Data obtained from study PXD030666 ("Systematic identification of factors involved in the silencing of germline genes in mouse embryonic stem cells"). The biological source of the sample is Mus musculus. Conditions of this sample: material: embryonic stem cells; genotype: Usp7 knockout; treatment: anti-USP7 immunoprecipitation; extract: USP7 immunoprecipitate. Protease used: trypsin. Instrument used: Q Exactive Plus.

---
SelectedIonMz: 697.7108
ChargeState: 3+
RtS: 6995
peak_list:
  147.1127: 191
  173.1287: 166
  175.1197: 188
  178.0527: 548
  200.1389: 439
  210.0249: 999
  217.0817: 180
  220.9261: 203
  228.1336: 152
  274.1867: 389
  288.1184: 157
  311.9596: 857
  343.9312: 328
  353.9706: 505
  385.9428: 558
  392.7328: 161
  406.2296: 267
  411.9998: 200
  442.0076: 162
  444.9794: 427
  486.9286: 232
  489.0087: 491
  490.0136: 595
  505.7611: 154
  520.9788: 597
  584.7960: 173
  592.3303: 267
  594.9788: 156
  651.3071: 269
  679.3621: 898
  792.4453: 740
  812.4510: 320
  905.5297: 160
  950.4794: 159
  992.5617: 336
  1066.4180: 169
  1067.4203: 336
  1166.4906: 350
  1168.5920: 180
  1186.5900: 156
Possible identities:
  IGLKEDGVSEASLLSSVSATK - 90%
Calculated monoisotopic mass: 2090.1107 Da; Share of listed intensity explained: 29%; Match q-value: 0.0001; From protein: Zinc finger and BTB domain containing 12 (Zbtb12, Q9Z150); Location: 131-151; Protein's organism: Mus musculus; Observed mass: 2090.111 Da; Residues whose order the peaks leave open: I1-V8, S9-A11, S16-V17, S18-T20
Peak assignments: 147.11 = y1; 288.12 = int. SEA; 406.23 = y4; 505.76 = b10-H2O 2+; 584.80 = b12-H2O 2+; 592.33 = y6; 679.36 = y7; 792.45 = y8; 812.45 = b8; 905.53 = y9; 992.56 = y10; 1168.59 = b12-H2O; 1186.59 = b12